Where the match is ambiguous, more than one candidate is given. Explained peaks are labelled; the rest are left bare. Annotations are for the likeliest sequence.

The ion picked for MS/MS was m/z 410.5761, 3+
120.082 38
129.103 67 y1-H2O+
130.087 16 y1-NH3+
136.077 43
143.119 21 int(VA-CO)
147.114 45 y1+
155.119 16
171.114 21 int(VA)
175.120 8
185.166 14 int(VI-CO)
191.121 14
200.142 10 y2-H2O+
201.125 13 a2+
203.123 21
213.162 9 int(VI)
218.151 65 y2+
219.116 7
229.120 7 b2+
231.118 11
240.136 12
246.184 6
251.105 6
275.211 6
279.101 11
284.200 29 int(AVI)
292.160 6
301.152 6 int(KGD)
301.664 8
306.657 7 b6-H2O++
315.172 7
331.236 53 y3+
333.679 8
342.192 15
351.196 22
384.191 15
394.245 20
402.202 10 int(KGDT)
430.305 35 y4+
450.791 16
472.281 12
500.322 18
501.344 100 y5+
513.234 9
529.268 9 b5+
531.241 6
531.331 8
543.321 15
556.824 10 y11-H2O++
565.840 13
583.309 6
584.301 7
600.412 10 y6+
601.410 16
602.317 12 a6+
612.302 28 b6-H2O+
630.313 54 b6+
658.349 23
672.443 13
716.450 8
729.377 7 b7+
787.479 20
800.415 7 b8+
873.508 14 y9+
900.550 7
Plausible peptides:
* VEKGDTVAVIAK: 99%
Formula: C54H96N14O18; Theoretical neutral mass: 1228.7027 Da; Mass error: +3.1 ppm; Backbone bonds with an ion: 9 of 11; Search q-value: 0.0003; Residues the ladder does not order: V1-E2, G4-D5

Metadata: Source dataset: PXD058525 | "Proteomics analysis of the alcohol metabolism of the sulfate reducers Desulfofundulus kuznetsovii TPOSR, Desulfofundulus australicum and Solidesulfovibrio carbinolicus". Experimental condition: material: cells; genotype: wild type; treatment: electron donor: ethanol; dose: 20 mM; medium: sulfate basal medium with cobalt and vitamin B12; time: mid-exponential phase. Enzymatic digestion was performed using trypsin. Mass spectrometer Orbitrap Exploris 480, fragmentation HCD.